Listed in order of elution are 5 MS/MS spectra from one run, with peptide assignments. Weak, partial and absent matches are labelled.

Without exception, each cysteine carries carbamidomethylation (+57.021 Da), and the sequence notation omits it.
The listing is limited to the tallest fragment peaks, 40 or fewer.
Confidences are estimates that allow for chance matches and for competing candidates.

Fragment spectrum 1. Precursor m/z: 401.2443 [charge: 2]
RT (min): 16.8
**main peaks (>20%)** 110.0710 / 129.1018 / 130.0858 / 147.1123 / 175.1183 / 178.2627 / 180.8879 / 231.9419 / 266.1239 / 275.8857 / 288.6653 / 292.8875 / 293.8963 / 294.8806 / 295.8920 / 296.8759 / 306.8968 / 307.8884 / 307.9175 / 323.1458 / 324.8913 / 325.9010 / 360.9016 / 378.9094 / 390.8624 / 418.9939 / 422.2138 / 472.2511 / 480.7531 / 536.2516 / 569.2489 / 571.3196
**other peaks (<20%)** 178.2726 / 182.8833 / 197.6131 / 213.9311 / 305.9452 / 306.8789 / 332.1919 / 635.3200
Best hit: no confident match
Observed mass: 800.474 Da

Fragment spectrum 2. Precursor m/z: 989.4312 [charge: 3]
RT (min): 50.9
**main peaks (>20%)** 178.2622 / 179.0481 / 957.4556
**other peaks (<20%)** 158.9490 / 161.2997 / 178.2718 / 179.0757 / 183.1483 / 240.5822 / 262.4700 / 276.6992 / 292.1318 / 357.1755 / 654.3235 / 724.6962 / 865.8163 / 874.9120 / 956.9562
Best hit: SPATPQAKPDGVTATAADEEEDEYSGGLC
Certainty: 60%
Not ruled out: anything else [40%]
Observed mass: 2965.272 Da
Annotation: {"y1": 179.0481, "y2": 292.1318, "b4": 357.1755}

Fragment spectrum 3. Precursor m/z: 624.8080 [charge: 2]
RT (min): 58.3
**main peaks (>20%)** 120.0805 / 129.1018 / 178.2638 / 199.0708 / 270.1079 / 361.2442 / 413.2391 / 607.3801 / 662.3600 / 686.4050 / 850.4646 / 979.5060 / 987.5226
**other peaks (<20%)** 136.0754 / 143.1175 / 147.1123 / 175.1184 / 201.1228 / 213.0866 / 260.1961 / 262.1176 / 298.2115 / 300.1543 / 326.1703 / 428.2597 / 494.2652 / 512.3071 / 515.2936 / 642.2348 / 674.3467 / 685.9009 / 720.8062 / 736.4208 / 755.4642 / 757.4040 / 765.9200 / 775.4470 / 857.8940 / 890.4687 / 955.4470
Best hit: not identified
Observed mass: 1247.601 Da

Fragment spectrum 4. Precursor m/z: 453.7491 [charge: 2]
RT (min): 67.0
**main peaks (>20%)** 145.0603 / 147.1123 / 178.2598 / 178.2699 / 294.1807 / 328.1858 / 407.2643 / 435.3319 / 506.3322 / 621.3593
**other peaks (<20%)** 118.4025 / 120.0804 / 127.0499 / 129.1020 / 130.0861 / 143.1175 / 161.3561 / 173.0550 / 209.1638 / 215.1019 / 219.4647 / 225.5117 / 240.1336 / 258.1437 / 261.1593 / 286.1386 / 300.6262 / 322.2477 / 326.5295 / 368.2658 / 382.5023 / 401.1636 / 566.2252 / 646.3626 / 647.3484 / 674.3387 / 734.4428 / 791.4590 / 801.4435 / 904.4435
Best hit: DAVLDFVK
Certainty: 30%
Not ruled out: anything else [70%]
Observed mass: 905.484 Da
Annotation: {"F immonium": 120.0804, "y1-H2O": 129.1020, "y1-NH3": 130.0861, "y1": 147.1123, "a3": 258.1437, "b3": 286.1386, "internal VLD": 328.1858, "y5": 621.3593, "y7": 791.4590}

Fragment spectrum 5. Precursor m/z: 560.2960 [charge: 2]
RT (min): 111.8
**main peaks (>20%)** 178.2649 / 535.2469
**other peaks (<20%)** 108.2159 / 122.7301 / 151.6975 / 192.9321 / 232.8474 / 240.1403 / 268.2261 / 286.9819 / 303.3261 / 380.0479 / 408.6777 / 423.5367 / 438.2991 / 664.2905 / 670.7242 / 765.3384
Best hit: QIFPVLDCK
Certainty: 35%
Not ruled out: anything else [65%]
Observed mass: 1118.577 Da
Annotation: {"y4": 535.2469}

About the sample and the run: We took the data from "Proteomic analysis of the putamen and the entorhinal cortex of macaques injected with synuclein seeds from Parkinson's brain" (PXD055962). Putamen and entorhinal cortex patches lysed in RIPA; 5 µg protein short SDS-PAGE, in-gel trypsin digestion, peptide extraction; label-free LC-MS/MS on Orbitrap Fusion Lumos. Conditions of this sample: organism: Papio (baboon). Cleavage enzyme: trypsin. For these measurements the instrument was Orbitrap Fusion Lumos and fragmentation was done by HCD.